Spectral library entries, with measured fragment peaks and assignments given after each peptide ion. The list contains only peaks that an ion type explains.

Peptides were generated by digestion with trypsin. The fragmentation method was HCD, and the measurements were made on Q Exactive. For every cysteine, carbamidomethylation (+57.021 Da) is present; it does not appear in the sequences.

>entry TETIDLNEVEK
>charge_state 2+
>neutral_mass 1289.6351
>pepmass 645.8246
(1060.550) 379 y9
(959.502) 198 y8
(846.418) 518 y7
(731.392) 191 y6
(618.308) 134 y5
(504.266) 62 y4
(472.203) 123 DLNE internal
(375.222) 99 y3
(343.161) 98 DLN internal
(332.144) 223 b3
(330.165) 72 TID internal
(314.134) 213 b3-H2O
(276.155) 109 y2
(258.144) 95 y2-H2O
(244.092) 81 NE internal
(231.097) 832 b2
(229.118) 75 ID internal
(215.139) 113 TI internal
(213.087) 66 b2-H2O
(203.102) 1000 a2
(201.123) 78 ID-CO internal
(197.128) 45 TI-H2O internal
(187.144) 346 TI-CO internal
(147.113) 129 y1
(130.086) 62 y1-NH3
(129.102) 87 y1-H2O
(102.055) 87 immonium E
Conf.: 99%